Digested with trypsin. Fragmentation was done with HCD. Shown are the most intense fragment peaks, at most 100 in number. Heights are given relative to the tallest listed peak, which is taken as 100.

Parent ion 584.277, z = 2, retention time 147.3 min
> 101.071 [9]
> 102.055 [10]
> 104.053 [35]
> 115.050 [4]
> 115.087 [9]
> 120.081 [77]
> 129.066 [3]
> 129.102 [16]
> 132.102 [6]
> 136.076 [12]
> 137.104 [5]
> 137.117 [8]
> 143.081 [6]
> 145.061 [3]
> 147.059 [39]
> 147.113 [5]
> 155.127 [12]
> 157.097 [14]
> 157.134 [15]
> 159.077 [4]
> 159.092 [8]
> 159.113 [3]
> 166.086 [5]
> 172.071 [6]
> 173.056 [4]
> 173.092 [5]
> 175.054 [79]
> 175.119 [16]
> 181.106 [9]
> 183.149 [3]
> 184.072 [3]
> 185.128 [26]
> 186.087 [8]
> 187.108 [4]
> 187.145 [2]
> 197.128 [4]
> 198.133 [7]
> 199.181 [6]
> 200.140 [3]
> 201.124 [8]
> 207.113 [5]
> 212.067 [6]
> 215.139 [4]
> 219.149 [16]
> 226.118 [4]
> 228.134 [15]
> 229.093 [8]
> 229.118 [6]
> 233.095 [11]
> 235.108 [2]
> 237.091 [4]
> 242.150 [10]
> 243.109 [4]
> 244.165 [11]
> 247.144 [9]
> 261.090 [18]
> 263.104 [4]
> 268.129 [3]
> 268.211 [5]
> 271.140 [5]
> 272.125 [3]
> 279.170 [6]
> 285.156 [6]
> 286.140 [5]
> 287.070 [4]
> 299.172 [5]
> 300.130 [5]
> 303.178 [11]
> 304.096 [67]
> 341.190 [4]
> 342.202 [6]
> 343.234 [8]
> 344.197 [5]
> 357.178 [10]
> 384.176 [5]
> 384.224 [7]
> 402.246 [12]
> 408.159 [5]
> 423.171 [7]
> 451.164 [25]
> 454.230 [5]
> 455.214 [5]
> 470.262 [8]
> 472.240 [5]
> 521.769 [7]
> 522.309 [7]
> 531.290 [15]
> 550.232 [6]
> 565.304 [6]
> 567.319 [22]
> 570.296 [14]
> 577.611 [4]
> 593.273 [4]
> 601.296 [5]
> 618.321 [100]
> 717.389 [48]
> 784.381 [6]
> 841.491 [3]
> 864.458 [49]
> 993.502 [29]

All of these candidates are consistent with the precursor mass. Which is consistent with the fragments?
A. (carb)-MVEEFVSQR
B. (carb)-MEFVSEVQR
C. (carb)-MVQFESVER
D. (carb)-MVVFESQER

Select B ((carb)-MEFVSEVQR). b and y ions with a match: 4 for A, 12 for B, 3 for C and 3 for D.

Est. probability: 99%
Fragment annotation: immonium Q (101.071), immonium E (102.055), immonium M (104.053), immonium F (120.081), a1 (147.059), VS-CO internal (159.113), b1 (175.054), y1 (175.119), VS internal (187.108), VQ-CO internal (200.140), EV-CO internal (201.124), FV-CO internal (219.149), VQ internal (228.134), EV internal (229.118), FV internal (247.144), y2 (303.178), b2 (304.096), EVQ internal (357.178), y3 (402.246), a3 (423.171), b3 (451.164), y4 (531.290), b4 (550.232), y5-NH3 (601.296), y5 (618.321), y6 (717.389), y7 (864.458), y8 (993.502)